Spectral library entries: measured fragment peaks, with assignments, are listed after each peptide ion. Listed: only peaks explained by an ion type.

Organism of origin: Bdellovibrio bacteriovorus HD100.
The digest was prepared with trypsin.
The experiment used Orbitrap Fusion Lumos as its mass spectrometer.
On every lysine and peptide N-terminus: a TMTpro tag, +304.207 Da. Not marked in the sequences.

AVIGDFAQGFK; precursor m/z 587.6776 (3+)
120.080 49 Imm-F
200.103 5 internal AQ
286.139 7 internal IGD
305.213 6 whole tag
376.251 13 b1
451.319 45 y1
475.319 49 b2
598.388 19 y2
645.424 7 b4
655.409 43 y3
760.451 100 b5
766.440 11 y4-NH3
783.469 7 y4
854.512 3 y5
879.527 4 a6
907.519 17 b6
978.556 10 b7
Confidence: 99%